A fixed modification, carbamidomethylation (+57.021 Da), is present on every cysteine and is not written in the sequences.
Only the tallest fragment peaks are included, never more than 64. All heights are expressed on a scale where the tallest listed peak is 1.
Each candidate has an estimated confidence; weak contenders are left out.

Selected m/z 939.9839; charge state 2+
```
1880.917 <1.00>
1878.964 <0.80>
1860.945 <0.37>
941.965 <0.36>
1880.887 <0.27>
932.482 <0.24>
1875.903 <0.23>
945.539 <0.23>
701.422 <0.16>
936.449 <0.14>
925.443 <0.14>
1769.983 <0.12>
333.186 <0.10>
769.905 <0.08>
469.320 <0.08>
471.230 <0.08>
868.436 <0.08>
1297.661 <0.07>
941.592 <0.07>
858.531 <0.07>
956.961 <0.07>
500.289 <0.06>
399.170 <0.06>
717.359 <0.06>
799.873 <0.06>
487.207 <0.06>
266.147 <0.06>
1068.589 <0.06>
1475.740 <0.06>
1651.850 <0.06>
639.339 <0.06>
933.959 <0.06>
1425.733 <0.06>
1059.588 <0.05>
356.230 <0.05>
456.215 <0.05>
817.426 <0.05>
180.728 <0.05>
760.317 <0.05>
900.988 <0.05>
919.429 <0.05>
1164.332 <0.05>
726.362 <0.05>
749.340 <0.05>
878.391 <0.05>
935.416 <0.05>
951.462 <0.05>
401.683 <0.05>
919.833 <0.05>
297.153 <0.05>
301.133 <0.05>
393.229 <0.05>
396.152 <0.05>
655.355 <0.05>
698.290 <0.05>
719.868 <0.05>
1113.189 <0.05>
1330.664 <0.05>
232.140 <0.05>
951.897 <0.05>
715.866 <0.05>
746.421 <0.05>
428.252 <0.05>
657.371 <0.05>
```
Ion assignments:
333.186 y(3) +SAR
945.539 y(9)
639.339 y(12)++ +M(ox)GQ
726.362 y(14)++ +SS
1651.850 y(16) +SL
428.252 b(4)
749.340 b(7) +SSM(ox)
1475.740 b(14)
500.289 y(5)-NH3
717.359 y(14)-H2O++
817.426 y(16)-H2O++
297.153 b(3)-H2O
1878.964 prec
Interpretation: QVSLSSM(ox)GQSILDLASAR
Posterior probability: 90%
Alternative assignments: -
Modified residues: oxidation on M7
Monoisotopic mass: 1877.9517 Da
Mass error: +0.8 ppm
Bond coverage: 7 of 17
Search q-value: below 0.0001
Protein: Protein-glutamate methylesterase/protein-glutamine glutaminase 1 (cheB1, O87717)
Location: 326-343
Species: Caulobacter vibrioides
Neutral mass: 1877.953 Da
Stretches of unproven order: Q1-V2, S3-L4, G8-Q9, S10-L14, S16-R18

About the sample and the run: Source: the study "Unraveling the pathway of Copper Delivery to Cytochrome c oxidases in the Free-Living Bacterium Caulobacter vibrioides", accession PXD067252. Taxonomy: Caulobacter vibrioides NA1000. The protein sample was treated with trypsin for digestion. Measurements were performed with timsTOF Pro as the instrument.